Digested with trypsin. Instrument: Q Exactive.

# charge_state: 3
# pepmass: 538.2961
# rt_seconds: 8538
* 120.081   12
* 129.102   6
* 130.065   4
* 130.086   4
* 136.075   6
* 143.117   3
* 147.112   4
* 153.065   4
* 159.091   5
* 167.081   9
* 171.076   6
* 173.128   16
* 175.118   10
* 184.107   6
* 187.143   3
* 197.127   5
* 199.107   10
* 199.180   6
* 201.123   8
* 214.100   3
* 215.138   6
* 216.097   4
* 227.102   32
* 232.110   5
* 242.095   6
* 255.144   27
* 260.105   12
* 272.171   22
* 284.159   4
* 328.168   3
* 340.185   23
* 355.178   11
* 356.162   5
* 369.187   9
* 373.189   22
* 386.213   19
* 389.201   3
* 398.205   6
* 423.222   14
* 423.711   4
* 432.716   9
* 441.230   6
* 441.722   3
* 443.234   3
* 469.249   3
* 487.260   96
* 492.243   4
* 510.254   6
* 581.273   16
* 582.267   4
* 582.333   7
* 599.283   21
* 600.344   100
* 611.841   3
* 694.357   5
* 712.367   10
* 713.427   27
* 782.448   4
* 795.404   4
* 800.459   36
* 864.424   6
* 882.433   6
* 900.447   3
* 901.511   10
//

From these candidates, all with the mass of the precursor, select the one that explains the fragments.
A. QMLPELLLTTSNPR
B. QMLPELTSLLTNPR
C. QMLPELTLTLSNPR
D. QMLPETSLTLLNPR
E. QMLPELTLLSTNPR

B
Totals of matched b and y ions: 8 for A, 13 for B, 9 for C, 8 for D and 10 for E.

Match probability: 0.99
Annotation: 173.128 -> internal SL-CO, 175.118 -> y1, 187.143 -> internal LT-CO, 197.127 -> internal LT-H2O, 199.107 -> internal PE-CO, 201.123 -> internal SL, 215.138 -> internal LT, 216.097 -> internal TN, 227.102 -> internal PE, 232.110 -> a2, 242.095 -> b2-H2O, 255.144 -> y2-NH3, 260.105 -> b2, 272.171 -> y2, 340.185 -> internal LPE, 355.178 -> b3-H2O, 356.162 -> b3-NH3, 369.187 -> y3-NH3, 373.189 -> b3, 386.213 -> y3, 441.230 -> internal PELT, 469.249 -> y4-H2O, 487.260 -> y4, 581.273 -> b5-H2O, 582.333 -> y5-H2O, 599.283 -> b5, 600.344 -> y5, 611.841 -> y11-H2O++, 694.357 -> b6-H2O, 712.367 -> b6, 713.427 -> y6, 782.448 -> y7-H2O, 795.404 -> b7-H2O, 800.459 -> y7, 882.433 -> b8-H2O, 900.447 -> b8, 901.511 -> y8